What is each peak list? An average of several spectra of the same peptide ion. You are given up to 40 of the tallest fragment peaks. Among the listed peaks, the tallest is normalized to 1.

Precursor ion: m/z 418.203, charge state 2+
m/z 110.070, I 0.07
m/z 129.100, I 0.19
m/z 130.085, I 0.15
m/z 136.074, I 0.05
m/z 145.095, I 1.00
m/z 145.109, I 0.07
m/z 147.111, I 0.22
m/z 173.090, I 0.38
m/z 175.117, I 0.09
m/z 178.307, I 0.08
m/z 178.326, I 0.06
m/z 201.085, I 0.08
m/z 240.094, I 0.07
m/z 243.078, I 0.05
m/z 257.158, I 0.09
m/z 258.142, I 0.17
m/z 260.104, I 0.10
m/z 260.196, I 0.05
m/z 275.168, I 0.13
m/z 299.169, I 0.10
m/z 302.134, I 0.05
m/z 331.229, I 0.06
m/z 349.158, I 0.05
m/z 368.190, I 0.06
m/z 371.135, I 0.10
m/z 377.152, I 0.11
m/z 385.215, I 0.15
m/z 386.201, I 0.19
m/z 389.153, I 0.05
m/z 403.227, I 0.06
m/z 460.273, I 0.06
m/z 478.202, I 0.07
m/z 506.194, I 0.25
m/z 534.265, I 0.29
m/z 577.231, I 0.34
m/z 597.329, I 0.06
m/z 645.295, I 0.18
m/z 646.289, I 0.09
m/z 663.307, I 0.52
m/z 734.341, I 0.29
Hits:
1. TAEMQQK [99%]
Monoisotopic mass: 834.3906 Da; Bonds covered: 6 of 6; Protein: Uncharacterized protein YgiM (ygiM, P0ADT8); Protein positions: 120-126; Organism: Escherichia coli; Residues whose order the peaks leave open: none
Peak assignments:
- y1, 147.111
- y2, 275.168
- y3, 403.227
- y4, 534.265
- y5, 663.307
- y6, 734.341
- b2, 173.090
- b3, 302.134
- y1-H2O, 129.100
- y1-NH3, 130.085
- y2-H2O, 257.158
- y2-NH3, 258.142
- y3-H2O, 385.215
- y3-NH3, 386.201
- y5-H2O, 645.295
- a2, 145.095
- internal-AE, 201.085
- internal-MQ, 260.104
- y5-H2O isotope, 646.289

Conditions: The sample was prepared from Escherichia coli. Precursor fragmentation: HCD.